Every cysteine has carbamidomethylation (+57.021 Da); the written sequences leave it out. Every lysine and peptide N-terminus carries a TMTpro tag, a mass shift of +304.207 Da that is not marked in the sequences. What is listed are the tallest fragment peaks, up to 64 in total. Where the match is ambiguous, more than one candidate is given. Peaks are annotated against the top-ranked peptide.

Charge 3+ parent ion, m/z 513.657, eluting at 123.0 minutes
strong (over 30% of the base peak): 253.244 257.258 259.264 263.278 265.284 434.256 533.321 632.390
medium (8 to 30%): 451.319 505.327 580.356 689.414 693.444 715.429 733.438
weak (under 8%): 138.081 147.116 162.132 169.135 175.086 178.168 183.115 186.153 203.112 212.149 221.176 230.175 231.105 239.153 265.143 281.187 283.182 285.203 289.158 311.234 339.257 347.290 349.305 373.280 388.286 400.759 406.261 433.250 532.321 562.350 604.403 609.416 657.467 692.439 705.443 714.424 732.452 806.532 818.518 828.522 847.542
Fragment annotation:
ion	m/z
a1	406.261
b1	434.256
y1	451.319
a2	505.327
b2	533.321
y2-H2O	562.350
y2	580.356
a3	604.403
b3	632.390
y3	693.444
a4	705.443
b4-H2O	715.429
b4	733.438
y4	806.532
b5-H2O	828.522
Suggested sequence: EVVTLLEK
Assignment confidence: very high
Alternatives: none
Modifications: only the fixed ones | Calculated mass: 1537.9576 Da | Cleavages seen: 7 of 7 | Measured neutral mass: 1537.949 Da | Stretches of unproven order: none

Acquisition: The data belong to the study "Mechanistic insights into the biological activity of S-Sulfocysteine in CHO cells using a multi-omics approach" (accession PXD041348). The biological source of the sample is Cricetulus griseus. The proteins had been digested by trypsin. The data come from timsTOF Pro.